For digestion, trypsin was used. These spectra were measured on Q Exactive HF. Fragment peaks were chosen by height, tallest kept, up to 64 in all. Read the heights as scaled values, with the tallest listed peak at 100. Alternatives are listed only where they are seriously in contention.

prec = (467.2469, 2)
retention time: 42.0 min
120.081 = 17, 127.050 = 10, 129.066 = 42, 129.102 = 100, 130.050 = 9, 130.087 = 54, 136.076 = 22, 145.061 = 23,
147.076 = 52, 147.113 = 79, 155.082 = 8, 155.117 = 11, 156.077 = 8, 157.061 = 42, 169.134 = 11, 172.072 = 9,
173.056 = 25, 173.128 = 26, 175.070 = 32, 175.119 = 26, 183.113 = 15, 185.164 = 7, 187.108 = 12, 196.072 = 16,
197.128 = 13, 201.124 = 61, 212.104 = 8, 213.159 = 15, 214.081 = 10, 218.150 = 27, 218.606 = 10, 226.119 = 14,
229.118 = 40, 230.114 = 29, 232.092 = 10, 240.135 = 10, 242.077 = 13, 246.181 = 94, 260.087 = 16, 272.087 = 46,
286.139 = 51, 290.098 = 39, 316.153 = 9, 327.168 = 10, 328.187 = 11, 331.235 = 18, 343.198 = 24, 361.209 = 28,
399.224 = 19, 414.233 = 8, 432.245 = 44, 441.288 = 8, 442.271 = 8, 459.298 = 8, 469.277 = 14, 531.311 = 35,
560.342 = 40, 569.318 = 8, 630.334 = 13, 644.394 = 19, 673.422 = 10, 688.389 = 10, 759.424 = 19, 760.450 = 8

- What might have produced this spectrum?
  SSDLVADVK
Certainty: firm, 99%

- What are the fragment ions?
  129.102 -> y1-H2O; 130.087 -> y1-NH3; 147.076 -> a2; 147.113 -> y1; 157.061 -> b2-H2O; 175.070 -> b2; 185.164 -> int. LV-CO; 201.124 -> int. DL-CO; 213.159 -> int. LV; 229.118 -> int. DL; 246.181 -> y2; 272.087 -> b3-H2O; 286.139 -> int. VAD; 290.098 -> b3; 316.153 -> int. SDL; 328.187 -> int. DLV; 343.198 -> y3-H2O; 361.209 -> y3; 399.224 -> int. DLVA; 414.233 -> y4-H2O; 432.245 -> y4; 531.311 -> y5; 644.394 -> y6; 759.424 -> y7

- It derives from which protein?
  alcohol dehydrogenase (Aud_009648, A0A8E0R290, Aspergillus udagawae), residues 228 to 236 (not unique: other genes encoding it, 3).

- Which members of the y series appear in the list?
  y1, y2, y3, y4, y5, y6 and y7.